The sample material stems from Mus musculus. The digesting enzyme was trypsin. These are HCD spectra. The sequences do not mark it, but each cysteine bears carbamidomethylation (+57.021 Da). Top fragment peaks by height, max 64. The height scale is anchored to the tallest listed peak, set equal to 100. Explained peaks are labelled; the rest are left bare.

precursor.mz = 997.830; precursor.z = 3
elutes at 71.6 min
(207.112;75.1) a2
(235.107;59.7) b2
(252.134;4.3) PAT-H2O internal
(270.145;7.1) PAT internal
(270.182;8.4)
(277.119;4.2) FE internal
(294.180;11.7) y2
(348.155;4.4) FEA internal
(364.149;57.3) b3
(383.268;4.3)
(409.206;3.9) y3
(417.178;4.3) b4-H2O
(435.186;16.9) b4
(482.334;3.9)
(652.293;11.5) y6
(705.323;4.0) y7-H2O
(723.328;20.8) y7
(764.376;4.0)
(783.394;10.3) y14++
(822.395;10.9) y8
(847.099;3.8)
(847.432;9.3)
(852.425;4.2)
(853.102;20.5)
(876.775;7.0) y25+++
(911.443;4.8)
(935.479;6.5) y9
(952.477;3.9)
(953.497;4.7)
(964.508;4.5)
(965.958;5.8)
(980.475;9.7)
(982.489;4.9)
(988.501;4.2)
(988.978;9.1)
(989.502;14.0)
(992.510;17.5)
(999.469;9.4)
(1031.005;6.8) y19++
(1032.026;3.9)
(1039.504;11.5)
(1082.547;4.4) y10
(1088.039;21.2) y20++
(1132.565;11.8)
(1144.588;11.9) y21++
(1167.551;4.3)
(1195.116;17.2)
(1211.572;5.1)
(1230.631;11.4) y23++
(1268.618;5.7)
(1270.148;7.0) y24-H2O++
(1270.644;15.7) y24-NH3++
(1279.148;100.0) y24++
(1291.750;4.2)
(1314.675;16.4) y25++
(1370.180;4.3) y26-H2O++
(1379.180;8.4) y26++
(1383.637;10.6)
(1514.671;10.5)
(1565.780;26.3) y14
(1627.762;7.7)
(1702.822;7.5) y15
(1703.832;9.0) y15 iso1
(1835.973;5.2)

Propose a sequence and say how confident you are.
SFEAPATINSASLHPEKEFLVAGGEDFK (prob. 99%)